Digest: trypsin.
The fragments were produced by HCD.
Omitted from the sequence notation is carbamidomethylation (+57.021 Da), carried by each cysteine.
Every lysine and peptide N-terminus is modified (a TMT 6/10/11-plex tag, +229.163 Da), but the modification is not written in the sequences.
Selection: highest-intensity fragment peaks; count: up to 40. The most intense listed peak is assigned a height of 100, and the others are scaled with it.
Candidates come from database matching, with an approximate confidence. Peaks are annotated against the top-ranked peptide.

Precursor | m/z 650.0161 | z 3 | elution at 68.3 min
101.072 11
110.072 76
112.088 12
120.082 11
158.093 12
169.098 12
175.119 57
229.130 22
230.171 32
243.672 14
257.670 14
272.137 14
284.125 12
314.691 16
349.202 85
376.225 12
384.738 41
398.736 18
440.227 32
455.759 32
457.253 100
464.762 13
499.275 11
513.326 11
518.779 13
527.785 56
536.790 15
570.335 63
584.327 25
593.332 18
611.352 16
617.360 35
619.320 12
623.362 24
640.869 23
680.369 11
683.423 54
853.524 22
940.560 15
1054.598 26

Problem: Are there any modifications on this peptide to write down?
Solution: Yes, the peptide is modified: phosphorylation on S4.

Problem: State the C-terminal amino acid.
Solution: R, arginine.

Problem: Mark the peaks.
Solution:
- 175.119: y1+ +R
- 457.253: y4+ +PAN
- 229.130: y4++
- 570.335: y5+ +L
- 683.423: y6+ +L
- 853.524: y8+ +GI
- 940.560: y9+ +S
- 1054.598: y10+ +N
- 257.670: b2++ +RQ
- 314.691: b3++ +N
- 158.093: y1-NH3+
- 272.137: y2-NH3+
- 440.227: y4-NH3+
- 611.352: b3-NH3+
- 349.202: b4-H3PO4++
- 398.736: b5-H3PO4++
- 455.759: b6-H3PO4++
- 499.275: b7-H3PO4++
- 527.785: b8-H3PO4++
- 584.327: b9-H3PO4++
- 640.869: b10-H3PO4++
- 617.360: parent-H3PO4+++
- 169.098: int. PA
- 101.072: immonium Q
- 112.088: immonium R-NH3
- 230.171: intact tag

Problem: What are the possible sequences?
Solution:
1) RQNS(ph)VNSGILLPANR [confident, 99%]

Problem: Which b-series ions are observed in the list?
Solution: b2 and b3.

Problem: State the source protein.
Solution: PH domain leucine-rich repeat-containing protein phosphatase 2 (Phlpp2, Q8BXA7), residues 1204 to 1218.

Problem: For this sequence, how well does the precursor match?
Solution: m/z calculated: 650.0157. Resulting error: +0.5 ppm.

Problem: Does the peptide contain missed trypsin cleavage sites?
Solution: It contains 1, located after R1.